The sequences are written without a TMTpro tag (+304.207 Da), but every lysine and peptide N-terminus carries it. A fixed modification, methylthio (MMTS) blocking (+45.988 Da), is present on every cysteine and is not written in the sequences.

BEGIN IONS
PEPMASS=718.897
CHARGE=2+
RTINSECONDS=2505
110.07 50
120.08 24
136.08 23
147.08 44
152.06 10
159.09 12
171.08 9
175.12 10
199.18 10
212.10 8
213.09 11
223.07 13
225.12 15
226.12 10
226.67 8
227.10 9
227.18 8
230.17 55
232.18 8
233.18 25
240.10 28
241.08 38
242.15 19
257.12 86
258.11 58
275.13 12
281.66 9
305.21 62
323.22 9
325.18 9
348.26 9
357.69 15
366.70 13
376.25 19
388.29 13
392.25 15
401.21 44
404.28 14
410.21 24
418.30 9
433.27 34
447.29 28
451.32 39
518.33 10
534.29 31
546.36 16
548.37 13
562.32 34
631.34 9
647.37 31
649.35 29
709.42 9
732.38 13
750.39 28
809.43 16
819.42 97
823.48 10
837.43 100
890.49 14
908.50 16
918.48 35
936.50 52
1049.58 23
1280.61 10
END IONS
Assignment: QESTSVLLQQ
Estimated confidence: confident
Mods: only the fixed ones; Calculated monoisotopic mass: 1435.7843 Da; Measured neutral mass: 1435.779 Da; Peptide ends: one end was not made by the enzyme; Residues whose order the peaks leave open: none
Identified fragments: 147.08 [y1]; 257.12 [y2-H2O]; 258.11 [y2-NH3]; 275.13 [y2]; 305.21 [intact tag]; 433.27 [b1]; 562.32 [b2]; 631.34 [b3-H2O]; 649.35 [b3]; 732.38 [b4-H2O]; 750.39 [b4]; 809.43 [a5]; 819.42 [b5-H2O]; 837.43 [b5]; 908.50 [a6]; 918.48 [b6-H2O]; 936.50 [b6]; 1049.58 [b7]

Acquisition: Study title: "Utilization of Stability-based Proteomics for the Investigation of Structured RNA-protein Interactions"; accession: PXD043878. Derived from Homo sapiens. Recorded for this sample: strain: LNCaP; material: nuclear lysate. Digestion was done with trypsin. How were the spectra acquired? On Orbitrap Exploris 480, using HCD.